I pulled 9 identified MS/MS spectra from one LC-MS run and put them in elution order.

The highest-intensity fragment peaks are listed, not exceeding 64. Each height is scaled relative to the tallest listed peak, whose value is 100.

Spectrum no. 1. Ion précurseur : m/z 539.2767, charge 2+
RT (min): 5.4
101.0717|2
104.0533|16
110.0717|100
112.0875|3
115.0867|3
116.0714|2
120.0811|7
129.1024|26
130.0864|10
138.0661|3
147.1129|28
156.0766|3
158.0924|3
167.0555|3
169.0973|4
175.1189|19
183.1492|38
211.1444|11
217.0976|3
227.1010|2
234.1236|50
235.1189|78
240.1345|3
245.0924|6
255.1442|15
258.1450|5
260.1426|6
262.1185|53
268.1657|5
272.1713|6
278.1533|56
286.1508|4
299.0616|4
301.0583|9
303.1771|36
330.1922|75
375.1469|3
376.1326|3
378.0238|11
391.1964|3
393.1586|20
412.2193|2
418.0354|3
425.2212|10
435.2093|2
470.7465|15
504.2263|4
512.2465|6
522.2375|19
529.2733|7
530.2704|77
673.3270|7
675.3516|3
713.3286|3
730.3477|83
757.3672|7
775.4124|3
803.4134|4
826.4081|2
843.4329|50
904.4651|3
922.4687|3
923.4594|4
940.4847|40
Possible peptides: {"HPLGGSPEQR": 0.99}
Molecular formula: C45H72N16O15; Calculated mass: 1076.5363 Da; Explained intensity: 62%
Fragment assignments: 101.0717 = Imm-Q, 110.0717 = Imm-H, 112.0875 = Imm-R-NH3, 158.0924 = y1-NH3, 175.1189 = y1, 183.1492 = int. PL-CO, 211.1444 = int. PL, 227.1010 = int. PE, 235.1189 = b2, 268.1657 = int. PLG, 286.1508 = y2-NH3, 303.1771 = y2, 330.1922 = b3-H2O, 412.2193 = int. PLGGS, 470.7465 = y9(2+), 512.2465 = y4-NH3, 529.2733 = y4, 530.2704 = precursor-H2O(2+), 673.3270 = y6, 713.3286 = y7-NH3, 730.3477 = y7, 757.3672 = b8-H2O, 826.4081 = y8-NH3, 843.4329 = y8, 922.4687 = y9-H2O, 923.4594 = y9-NH3, 940.4847 = y9

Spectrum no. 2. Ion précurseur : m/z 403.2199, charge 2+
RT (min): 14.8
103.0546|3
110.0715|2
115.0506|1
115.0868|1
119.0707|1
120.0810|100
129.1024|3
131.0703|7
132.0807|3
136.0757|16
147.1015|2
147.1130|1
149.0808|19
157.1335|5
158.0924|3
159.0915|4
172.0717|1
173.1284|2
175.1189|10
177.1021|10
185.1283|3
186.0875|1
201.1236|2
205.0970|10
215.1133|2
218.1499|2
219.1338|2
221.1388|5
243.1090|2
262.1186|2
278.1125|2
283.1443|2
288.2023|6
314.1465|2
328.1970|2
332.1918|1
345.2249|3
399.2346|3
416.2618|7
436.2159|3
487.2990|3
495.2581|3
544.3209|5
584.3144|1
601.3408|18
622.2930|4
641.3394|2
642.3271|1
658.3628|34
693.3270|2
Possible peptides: {"FGGGAAGLR": 0.99}
Molecular formula: C35H56N12O10; Calculated mass: 804.4242 Da; Explained intensity: 69%
Fragment assignments: 115.0506 = int. GG, 120.0810 = Imm-F, 158.0924 = y1-NH3, 172.0717 = int. GGG, 175.1189 = y1, 177.1021 = a2, 186.0875 = int. GGA, 205.0970 = b2, 243.1090 = int. GGGA, 262.1186 = b3, 288.2023 = y2, 328.1970 = y3-NH3, 345.2249 = y3, 399.2346 = y4-NH3, 416.2618 = y4, 487.2990 = y5, 544.3209 = y6, 584.3144 = y7-NH3, 601.3408 = y7, 641.3394 = y8-NH3, 658.3628 = y8

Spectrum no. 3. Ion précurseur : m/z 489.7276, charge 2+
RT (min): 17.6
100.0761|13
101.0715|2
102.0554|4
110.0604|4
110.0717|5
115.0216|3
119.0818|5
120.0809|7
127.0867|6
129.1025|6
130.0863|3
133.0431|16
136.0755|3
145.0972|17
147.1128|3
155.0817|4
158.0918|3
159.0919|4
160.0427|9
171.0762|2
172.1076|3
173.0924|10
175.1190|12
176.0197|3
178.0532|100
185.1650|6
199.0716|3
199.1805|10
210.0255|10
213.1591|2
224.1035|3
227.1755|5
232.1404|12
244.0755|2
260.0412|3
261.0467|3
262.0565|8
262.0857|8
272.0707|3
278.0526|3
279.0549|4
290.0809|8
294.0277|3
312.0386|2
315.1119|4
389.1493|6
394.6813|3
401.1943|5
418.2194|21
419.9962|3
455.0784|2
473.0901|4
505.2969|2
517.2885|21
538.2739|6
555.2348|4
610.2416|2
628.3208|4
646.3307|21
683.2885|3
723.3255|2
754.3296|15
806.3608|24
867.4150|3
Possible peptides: {"ATC(+57.02)EVWGR": 0.99}
Molecular formula: C41H63N13O13S; Calculated mass: 977.4389 Da; Explained intensity: 38%
Fragment assignments: 102.0554 = Imm-E, 133.0431 = Imm-C(cam), 145.0972 = a2, 155.0817 = b2-H2O, 158.0918 = y1-NH3, 159.0919 = Imm-W, 173.0924 = b2, 175.1190 = y1, 232.1404 = y2, 315.1119 = b3-H2O, 389.1493 = int. C(+57.02)EV, 394.6813 = y6-H2O(2+), 401.1943 = y3-NH3, 418.2194 = y3, 517.2885 = y4, 628.3208 = y5-H2O, 646.3307 = y5, 806.3608 = y6

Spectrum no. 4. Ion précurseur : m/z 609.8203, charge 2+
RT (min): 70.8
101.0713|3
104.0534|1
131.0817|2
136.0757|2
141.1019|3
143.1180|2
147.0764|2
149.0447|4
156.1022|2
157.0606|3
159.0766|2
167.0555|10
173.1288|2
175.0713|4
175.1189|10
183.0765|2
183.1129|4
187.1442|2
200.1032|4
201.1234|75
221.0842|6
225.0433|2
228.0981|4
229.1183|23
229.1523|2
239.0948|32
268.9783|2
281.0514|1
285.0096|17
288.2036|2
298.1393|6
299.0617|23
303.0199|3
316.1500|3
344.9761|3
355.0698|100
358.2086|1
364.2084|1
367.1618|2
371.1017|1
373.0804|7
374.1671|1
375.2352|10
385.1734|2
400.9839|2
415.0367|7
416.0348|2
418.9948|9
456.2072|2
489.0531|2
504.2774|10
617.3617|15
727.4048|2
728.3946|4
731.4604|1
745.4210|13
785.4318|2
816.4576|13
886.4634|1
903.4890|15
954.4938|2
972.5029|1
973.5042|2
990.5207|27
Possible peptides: {"DLSSAQLESIR": 0.99}
Molecular formula: C50H87N15O20; Calculated mass: 1217.6252 Da; Explained intensity: 49%
Fragment assignments: 101.0713 = Imm-Q, 131.0817 = int. SA-CO, 147.0764 = int. SS-CO, 157.0606 = int. SS-H2O, 159.0766 = int. SA, 175.0713 = int. SS, 175.1189 = y1, 200.1032 = int. AQ, 201.1234 = a2, 229.1183 = b2, 288.2036 = y2, 298.1393 = b3-H2O, 316.1500 = b3, 358.2086 = y3-NH3, 364.2084 = y6-H2O(2+), 374.1671 = int. SSAQ, 375.2352 = y3, 385.1734 = b4-H2O, 456.2072 = b5-H2O, 504.2774 = y4, 617.3617 = y5, 727.4048 = y6-H2O, 728.3946 = y6-NH3, 745.4210 = y6, 816.4576 = y7, 886.4634 = y8-NH3, 903.4890 = y8, 972.5029 = y9-H2O, 990.5207 = y9

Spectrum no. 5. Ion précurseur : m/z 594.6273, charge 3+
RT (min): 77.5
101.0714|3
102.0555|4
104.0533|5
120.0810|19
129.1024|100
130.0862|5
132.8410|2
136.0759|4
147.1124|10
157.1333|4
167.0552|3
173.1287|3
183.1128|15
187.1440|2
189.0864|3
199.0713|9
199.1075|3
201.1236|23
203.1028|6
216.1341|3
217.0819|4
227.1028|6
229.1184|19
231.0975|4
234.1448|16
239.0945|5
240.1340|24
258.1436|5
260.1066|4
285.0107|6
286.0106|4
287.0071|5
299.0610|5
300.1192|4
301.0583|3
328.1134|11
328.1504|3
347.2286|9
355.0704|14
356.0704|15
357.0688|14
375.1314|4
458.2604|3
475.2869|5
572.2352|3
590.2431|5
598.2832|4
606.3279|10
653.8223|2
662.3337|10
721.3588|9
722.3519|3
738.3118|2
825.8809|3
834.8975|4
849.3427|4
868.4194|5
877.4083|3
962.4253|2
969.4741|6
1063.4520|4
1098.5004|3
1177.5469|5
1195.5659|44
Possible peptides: {"IDTEKPETFDMQLSK": 0.99}
Molecular formula: C77H124N18O28S; Calculated mass: 1780.8553 Da; Explained intensity: 75%
Fragment assignments: 101.0714 = Imm-Q, 102.0555 = Imm-E, 104.0533 = Imm-M, 120.0810 = Imm-F, 129.1024 = y1-H2O, 130.0862 = y1-NH3, 147.1124 = y1, 189.0864 = int. DT-CO, 199.0713 = int. DT-H2O, 199.1075 = int. PE-CO, 201.1236 = a2, 203.1028 = int. TE-CO, 216.1341 = y2-H2O, 217.0819 = int. DT, 227.1028 = int. PE, 229.1184 = b2, 231.0975 = int. TE, 234.1448 = y2, 240.1340 = int. EK-H2O, 258.1436 = int. EK, 260.1066 = int. MQ, 328.1504 = int. PET, 347.2286 = y3, 375.1314 = int. DMQ, 458.2604 = y4-NH3, 475.2869 = y4, 590.2431 = int. PETFD, 598.2832 = y10(2+), 606.3279 = y5, 653.8223 = y11-NH3(2+), 662.3337 = y11(2+), 721.3588 = y6, 825.8809 = y14-H2O(2+), 834.8975 = y14(2+), 868.4194 = y7, 969.4741 = y8, 1098.5004 = y9, 1177.5469 = y10-H2O, 1195.5659 = y10

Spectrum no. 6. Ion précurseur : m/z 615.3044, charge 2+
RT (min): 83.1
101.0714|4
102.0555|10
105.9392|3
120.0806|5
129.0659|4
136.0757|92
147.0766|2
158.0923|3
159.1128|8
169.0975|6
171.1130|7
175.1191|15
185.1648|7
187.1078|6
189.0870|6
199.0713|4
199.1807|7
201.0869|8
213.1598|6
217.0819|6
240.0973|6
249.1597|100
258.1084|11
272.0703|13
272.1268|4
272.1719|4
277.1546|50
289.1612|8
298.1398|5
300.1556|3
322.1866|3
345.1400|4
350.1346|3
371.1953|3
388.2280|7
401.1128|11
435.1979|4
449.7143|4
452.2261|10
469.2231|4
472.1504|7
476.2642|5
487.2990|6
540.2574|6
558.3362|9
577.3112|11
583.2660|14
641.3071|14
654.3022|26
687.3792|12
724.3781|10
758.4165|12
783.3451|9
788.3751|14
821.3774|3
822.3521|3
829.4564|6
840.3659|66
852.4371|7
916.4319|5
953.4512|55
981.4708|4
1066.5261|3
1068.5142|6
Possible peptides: {"YLIGEAMYGGR": 0.99}
Molecular formula: C55H84N14O16S; Calculated mass: 1228.5910 Da; Explained intensity: 65%
Fragment assignments: 102.0555 = Imm-E, 136.0757 = Imm-Y, 158.0923 = y1-NH3, 171.1130 = int. IG, 175.1191 = y1, 201.0869 = int. EA, 240.0973 = int. GEA-H2O, 249.1597 = a2, 258.1084 = int. GEA, 277.1546 = b2, 289.1612 = y3, 300.1556 = int. IGE, 371.1953 = int. IGEA, 435.1979 = y4-NH3, 452.2261 = y4, 583.2660 = y5, 654.3022 = y6, 783.3451 = y7, 822.3521 = y8-H2O, 840.3659 = y8, 953.4512 = y9, 1066.5261 = y10

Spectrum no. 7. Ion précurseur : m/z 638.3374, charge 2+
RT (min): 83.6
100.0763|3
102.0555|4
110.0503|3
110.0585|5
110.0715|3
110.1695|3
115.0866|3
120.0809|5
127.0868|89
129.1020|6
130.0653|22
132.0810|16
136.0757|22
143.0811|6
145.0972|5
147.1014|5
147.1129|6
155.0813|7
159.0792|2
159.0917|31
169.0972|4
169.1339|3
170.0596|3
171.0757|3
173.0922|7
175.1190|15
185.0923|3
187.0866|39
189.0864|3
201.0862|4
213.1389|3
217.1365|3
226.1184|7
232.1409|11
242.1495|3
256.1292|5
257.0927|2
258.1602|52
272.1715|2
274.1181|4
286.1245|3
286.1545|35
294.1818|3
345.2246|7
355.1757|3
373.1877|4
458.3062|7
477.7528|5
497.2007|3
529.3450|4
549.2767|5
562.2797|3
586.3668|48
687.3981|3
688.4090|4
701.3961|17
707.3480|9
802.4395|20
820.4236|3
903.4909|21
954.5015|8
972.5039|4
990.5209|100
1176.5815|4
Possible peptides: {"VWSTTDGALLGR": 0.99}
Molecular formula: C56H90N16O18; Calculated mass: 1274.6619 Da; Explained intensity: 53%
Fragment assignments: 159.0917 = Imm-W, 171.0757 = int. ST-H2O, 175.1190 = y1, 189.0864 = int. ST, 232.1409 = y2, 242.1495 = int. GAL, 258.1602 = a2, 274.1181 = int. WS, 286.1545 = b2, 345.2246 = y3, 355.1757 = b3-H2O, 373.1877 = b3, 458.3062 = y4, 529.3450 = y5, 586.3668 = y6, 701.3961 = y7, 802.4395 = y8, 903.4909 = y9, 972.5039 = y10-H2O, 990.5209 = y10

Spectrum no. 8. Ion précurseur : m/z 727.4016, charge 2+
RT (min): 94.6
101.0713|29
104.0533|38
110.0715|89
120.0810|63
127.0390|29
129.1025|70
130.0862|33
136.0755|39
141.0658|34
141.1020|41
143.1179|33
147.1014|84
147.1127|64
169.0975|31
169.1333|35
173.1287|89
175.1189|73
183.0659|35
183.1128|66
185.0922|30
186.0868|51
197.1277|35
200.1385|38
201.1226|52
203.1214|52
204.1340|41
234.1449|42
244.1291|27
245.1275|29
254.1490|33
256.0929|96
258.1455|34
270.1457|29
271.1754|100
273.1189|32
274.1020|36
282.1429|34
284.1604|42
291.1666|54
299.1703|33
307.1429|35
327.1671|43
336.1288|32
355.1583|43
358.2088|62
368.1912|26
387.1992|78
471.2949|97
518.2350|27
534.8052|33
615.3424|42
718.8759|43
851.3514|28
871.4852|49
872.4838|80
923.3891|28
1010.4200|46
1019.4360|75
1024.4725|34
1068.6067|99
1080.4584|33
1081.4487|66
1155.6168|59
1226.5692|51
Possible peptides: {"GAGLSPVGSIGSPGGLK": 0.90}
Molecular formula: C63H108N18O21; Calculated mass: 1452.7936 Da; Explained intensity: 29%
Fragment assignments: 101.0713 = a2, 129.1025 = y1-H2O, 130.0862 = y1-NH3, 147.1127 = y1, 186.0868 = b3, 244.1291 = int. VGS, 254.1490 = int. PVG, 258.1455 = int. GLS, 271.1754 = a4, 284.1604 = int. SPV, 299.1703 = b4, 368.1912 = b5-H2O, 471.2949 = y5, 534.8052 = y12(2+), 615.3424 = y7, 872.4838 = y10, 1068.6067 = y12

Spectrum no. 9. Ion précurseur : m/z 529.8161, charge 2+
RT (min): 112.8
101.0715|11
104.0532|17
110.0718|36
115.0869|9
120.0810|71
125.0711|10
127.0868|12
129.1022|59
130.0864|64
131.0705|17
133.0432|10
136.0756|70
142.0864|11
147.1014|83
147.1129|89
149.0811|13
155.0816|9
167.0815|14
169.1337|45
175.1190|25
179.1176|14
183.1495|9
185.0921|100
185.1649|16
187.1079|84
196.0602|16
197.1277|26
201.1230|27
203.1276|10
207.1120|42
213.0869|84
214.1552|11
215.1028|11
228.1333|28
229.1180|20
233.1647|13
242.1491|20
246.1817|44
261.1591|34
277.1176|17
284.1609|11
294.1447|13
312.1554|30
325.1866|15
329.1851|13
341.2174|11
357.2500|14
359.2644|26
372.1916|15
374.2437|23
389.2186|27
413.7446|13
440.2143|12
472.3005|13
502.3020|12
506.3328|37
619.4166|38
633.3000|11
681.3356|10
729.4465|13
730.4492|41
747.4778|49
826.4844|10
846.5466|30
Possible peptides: {"DPVQLFLVK": 0.99}
Molecular formula: C51H83N11O13; Calculated mass: 1057.6172 Da; Explained intensity: 61%
Fragment assignments: 101.0715 = Imm-Q, 120.0810 = Imm-F, 129.1022 = y1-H2O, 130.0864 = y1-NH3, 147.1129 = y1, 169.1337 = int. PV-CO, 185.0921 = a2, 197.1277 = int. PV, 213.0869 = b2, 214.1552 = int. QL-CO, 228.1333 = int. VQ, 233.1647 = int. LF-CO, 242.1491 = int. QL, 246.1817 = y2, 261.1591 = int. LF, 284.1609 = a3, 294.1447 = b3-H2O, 312.1554 = b3, 325.1866 = int. PVQ, 341.2174 = int. VQL, 359.2644 = y3, 374.2437 = y6(2+), 389.2186 = int. QLF, 440.2143 = b4, 472.3005 = y8(2+), 502.3020 = int. QLFL, 506.3328 = y4, 619.4166 = y5, 730.4492 = y6-NH3, 747.4778 = y6, 846.5466 = y7

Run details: The sample originates from Chlamydomonas reinhardtii. The study asks how different transition zone proteins control the protein composition of cilia in Chlamydomonas reinhardtii. Cilia were isolated from wild type and three transition zone mutants (tctn1, cep290, nphp4) and profiled by label-free proteomics. The sample: strain: 21gr (CC-1690, mt+); genotype: wild type; material: cilia. Protein cleavage by trypsin. Tandem mass spectra were obtained on Q Exactive HF by means of HCD fragmentation.